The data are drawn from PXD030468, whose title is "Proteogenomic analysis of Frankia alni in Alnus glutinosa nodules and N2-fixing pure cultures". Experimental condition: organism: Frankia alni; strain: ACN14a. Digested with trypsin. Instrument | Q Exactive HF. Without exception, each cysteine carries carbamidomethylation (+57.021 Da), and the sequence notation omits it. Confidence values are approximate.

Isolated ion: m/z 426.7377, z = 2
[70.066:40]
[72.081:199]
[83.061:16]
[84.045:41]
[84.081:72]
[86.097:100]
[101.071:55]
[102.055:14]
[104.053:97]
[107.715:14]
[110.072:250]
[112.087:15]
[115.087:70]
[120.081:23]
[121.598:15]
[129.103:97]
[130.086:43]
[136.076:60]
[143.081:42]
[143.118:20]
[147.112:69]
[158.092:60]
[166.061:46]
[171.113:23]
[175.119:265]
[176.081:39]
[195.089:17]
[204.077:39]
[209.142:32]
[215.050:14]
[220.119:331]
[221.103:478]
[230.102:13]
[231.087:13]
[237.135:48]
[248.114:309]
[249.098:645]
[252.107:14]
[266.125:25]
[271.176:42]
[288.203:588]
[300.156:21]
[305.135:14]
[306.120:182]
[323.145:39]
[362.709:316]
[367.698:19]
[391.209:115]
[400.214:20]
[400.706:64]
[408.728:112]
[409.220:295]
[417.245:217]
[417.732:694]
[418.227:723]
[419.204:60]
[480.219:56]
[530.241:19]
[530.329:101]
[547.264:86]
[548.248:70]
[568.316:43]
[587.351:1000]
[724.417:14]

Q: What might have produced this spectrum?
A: QHGIEIR
Reliability: 0.99

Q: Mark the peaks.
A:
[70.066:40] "unassigned"
[72.081:199] "unassigned"
[83.061:16] "unassigned"
[84.045:41] "imm E-H2O"
[84.081:72] "unassigned"
[86.097:100] "imm L/I"
[101.071:55] "a1"
[102.055:14] "imm E"
[104.053:97] "unassigned"
[107.715:14] "unassigned"
[110.072:250] "imm H"
[112.087:15] "imm R-NH3"
[115.087:70] "unassigned"
[120.081:23] "unassigned"
[121.598:15] "unassigned"
[129.103:97] "unassigned"
[130.086:43] "unassigned"
[136.076:60] "unassigned"
[143.081:42] "unassigned"
[143.118:20] "internal GI-CO"
[147.112:69] "unassigned"
[158.092:60] "y1-NH3"
[166.061:46] "unassigned"
[171.113:23] "internal GI"
[175.119:265] "y1"
[176.081:39] "unassigned"
[195.089:17] "internal HG"
[204.077:39] "unassigned"
[209.142:32] "unassigned"
[215.050:14] "unassigned"
[220.119:331] "unassigned"
[221.103:478] "unassigned"
[230.102:13] "unassigned"
[231.087:13] "unassigned"
[237.135:48] "unassigned"
[248.114:309] "b2-H2O"
[249.098:645] "b2-NH3"
[252.107:14] "unassigned"
[266.125:25] "b2"
[271.176:42] "y2-NH3"
[288.203:588] "y2"
[300.156:21] "internal GIE"
[305.135:14] "b3-H2O"
[306.120:182] "b3-NH3"
[323.145:39] "b3"
[362.709:316] "y6++"
[367.698:19] "unassigned"
[391.209:115] "unassigned"
[400.214:20] "unassigned"
[400.706:64] "unassigned"
[408.728:112] "unassigned"
[409.220:295] "unassigned"
[417.245:217] "y3"
[417.732:694] "parent-H2O++"
[418.227:723] "parent-NH3++"
[419.204:60] "b4-NH3"
[480.219:56] "unassigned"
[530.241:19] "unassigned"
[530.329:101] "y4"
[547.264:86] "b5-H2O"
[548.248:70] "b5-NH3"
[568.316:43] "unassigned"
[587.351:1000] "y5"
[724.417:14] "unassigned"

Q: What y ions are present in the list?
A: y1, y2, y3, y4, y5 and y6.